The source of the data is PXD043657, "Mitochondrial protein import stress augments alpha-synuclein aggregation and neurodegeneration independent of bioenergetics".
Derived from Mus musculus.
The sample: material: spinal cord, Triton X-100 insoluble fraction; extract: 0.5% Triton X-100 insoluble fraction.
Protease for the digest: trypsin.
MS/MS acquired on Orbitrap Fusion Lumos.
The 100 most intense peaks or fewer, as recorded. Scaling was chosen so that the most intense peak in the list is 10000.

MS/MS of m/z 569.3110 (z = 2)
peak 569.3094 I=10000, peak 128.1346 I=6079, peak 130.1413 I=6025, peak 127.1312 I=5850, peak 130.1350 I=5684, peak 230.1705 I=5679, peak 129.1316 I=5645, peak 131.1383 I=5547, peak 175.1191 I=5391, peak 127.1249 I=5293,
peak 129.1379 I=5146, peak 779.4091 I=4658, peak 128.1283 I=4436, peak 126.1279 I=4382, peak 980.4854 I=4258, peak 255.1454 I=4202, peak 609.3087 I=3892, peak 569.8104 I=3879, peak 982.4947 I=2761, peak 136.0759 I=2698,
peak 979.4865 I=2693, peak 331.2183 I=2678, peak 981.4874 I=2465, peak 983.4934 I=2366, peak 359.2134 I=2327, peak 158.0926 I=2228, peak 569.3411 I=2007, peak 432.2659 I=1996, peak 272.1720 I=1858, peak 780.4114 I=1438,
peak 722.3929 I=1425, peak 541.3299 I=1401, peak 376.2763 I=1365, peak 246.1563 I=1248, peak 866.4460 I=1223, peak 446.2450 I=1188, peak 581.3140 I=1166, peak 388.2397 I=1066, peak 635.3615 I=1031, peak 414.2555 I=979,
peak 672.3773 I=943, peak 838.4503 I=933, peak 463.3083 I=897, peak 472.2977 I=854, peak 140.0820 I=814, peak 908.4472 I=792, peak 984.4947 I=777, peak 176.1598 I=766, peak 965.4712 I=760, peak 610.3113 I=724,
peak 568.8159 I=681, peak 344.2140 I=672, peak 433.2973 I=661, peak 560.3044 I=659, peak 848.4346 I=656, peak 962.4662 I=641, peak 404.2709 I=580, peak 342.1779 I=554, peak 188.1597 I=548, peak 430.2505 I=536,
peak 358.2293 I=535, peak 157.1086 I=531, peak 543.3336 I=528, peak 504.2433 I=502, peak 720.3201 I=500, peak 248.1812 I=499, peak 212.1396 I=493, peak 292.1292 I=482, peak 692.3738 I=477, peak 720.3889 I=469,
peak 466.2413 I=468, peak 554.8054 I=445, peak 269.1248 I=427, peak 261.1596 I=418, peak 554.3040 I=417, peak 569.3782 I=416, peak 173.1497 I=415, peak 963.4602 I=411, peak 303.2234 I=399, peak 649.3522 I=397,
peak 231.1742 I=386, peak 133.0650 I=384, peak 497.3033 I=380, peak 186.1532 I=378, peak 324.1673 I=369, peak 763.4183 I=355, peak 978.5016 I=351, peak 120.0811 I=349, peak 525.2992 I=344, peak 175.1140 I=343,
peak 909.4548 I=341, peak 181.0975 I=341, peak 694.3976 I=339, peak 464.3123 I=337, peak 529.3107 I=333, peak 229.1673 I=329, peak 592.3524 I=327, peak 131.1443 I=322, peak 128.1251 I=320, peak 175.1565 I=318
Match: (tmt)-ESYIGSPR 0.99
PTMs: a TMT 6/10/11-plex tag on the N-terminus | Elemental formula: C47[13C]4H81N12[15N]O16 | Theoretical neutral mass: 1136.6029 Da | Mass error: +4.0 ppm | Residues whose order the peaks leave open: none
Labelled peaks:
175.1191,y1
272.1720,y2
529.3107,y5
692.3738,y6
359.2134,b1
446.2450,b2
609.3087,b3
722.3929,b4
779.4091,b5
866.4460,b6
157.1086,y1-H2O
158.0926,y1-NH3
255.1454,y2-NH3
342.1779,y3-NH3
848.4346,b6-H2O
331.2183,a1
581.3140,a3
694.3976,a4
838.4503,a6
560.3044,precursor-H2O++
569.3094,precursor++
136.0759,imm(Y)
230.1705,intact tag
126.1279,reporter ion
127.1249,reporter ion
127.1312,reporter ion
128.1251,reporter ion
128.1283,reporter ion
128.1346,reporter ion
129.1316,reporter ion
129.1379,reporter ion
130.1350,reporter ion
130.1413,reporter ion
131.1383,reporter ion
131.1443,reporter ion
231.1742,intact tag M+1
569.8104,precursor++ M+1
610.3113,b3 M+1
780.4114,b5 M+1